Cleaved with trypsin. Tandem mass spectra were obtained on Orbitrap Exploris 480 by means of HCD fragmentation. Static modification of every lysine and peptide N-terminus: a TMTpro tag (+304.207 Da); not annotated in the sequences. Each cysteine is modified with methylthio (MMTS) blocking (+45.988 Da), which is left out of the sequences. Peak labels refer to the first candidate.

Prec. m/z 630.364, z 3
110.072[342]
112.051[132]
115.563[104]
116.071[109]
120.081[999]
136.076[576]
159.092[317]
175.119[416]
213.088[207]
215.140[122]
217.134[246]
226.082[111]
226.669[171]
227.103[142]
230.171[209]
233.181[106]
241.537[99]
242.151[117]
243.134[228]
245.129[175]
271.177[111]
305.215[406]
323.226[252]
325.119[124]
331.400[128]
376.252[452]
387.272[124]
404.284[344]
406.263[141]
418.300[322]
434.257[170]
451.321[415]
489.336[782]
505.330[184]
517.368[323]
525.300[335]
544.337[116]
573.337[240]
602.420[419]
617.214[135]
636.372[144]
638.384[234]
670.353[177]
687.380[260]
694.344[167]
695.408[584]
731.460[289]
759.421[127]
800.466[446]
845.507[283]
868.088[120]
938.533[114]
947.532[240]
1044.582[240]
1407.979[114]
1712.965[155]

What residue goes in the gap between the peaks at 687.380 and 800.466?
A residue mass of 113.084, that of leucine or isoleucine (L/I), matches the observed gap of 113.086.

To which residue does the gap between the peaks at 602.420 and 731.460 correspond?
The gap comes to 129.040. The residue that fits is glutamate (E), residue mass 129.043.

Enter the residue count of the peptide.
Peptide length = 14 residues.

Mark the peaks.
120.081 imm F, 489.336 b2, 376.252 b1, 800.466 y7, 602.420 b3, 175.119 y1, 305.215 whole tag, 731.460 b4, 845.507 b5, 687.380 y6, 947.532 y8, 1044.582 y9, 573.337 y5, 670.353 y6-NH3, 387.272 y3, 271.177 y2-NH3

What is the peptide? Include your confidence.
AIIENPFLNGEVIR 99%

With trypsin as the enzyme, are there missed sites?
Missed sites: 0.

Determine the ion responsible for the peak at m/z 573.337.
The peak at m/z 573.337 is y5: the last 5 residues (GEVIR), charge 1+.